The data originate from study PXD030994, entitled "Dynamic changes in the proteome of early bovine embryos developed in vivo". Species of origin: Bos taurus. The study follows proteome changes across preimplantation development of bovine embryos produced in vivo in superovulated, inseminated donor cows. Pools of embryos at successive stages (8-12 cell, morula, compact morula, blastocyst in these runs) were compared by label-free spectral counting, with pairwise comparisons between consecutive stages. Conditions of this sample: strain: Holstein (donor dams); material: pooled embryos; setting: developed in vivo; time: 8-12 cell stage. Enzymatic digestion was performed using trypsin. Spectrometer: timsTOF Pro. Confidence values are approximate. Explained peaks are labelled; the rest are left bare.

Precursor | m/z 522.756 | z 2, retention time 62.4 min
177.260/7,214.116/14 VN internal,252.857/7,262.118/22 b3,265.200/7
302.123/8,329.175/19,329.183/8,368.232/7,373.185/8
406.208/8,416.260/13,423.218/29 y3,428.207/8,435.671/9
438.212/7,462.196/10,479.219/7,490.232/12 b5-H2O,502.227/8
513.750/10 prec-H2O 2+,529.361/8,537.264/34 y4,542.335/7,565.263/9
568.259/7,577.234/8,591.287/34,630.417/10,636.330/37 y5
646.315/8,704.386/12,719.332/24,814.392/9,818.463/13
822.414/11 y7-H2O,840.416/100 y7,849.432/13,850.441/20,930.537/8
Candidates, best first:
  GFGFVNFEK	very strong
PTMs: none
Calculated mass: 1043.5076 Da
Cleavages seen: 5 of 8
Source protein: Polyadenylate-binding protein (PABPC1L, E1BNB4)
Location: 232-240
Organism: Bos taurus
Neutral mass: 1043.497 Da
Stretches of unproven order: G1-F2, F7-K9